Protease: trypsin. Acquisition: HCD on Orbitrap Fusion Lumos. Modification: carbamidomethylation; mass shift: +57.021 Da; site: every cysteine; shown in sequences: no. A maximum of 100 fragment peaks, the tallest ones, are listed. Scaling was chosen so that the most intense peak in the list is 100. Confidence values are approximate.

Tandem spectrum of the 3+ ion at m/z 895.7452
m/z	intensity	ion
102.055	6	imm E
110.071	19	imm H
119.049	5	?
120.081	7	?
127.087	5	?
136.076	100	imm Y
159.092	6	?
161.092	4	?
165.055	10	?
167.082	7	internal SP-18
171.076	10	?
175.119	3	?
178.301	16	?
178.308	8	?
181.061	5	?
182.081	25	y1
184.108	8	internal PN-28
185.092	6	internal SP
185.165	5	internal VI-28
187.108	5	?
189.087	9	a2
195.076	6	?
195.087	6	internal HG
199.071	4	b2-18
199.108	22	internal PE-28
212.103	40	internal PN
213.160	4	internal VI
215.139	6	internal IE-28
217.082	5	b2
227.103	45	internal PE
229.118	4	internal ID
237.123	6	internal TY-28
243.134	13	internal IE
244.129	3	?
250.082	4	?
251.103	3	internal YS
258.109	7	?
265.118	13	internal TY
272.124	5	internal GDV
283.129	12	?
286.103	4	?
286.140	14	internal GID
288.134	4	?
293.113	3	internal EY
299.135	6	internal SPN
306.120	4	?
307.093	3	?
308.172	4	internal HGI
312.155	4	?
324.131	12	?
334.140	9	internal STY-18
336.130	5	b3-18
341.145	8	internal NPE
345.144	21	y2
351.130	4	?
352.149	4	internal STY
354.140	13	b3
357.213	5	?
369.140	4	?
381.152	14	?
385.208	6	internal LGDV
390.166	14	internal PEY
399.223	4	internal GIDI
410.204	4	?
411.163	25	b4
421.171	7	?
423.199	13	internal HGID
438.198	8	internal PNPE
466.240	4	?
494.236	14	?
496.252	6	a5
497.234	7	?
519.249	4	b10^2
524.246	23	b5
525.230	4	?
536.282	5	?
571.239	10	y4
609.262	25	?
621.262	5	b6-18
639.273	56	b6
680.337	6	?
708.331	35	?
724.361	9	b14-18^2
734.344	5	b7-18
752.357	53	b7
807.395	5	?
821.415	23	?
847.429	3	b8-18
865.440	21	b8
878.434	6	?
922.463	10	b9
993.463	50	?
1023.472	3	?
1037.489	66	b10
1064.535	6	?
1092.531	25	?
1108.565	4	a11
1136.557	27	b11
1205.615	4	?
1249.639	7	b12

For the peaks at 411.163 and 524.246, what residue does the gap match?
The difference is 113.083, which corresponds to leucine or isoleucine (L/I), residue mass 113.084.

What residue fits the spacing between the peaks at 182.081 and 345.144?
Gap: 163.063 | Match: tyrosine (Y) | Residue mass: 163.063

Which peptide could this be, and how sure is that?
DTHGIDILGDVIESSTYSPNPEYY
ID confidence: high, 99%

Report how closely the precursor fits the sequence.
The calculated m/z is 895.7449, so the error is +0.3 ppm.

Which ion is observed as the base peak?
At m/z 136.076 the ion is imm Y, which denotes the immonium ion of tyrosine.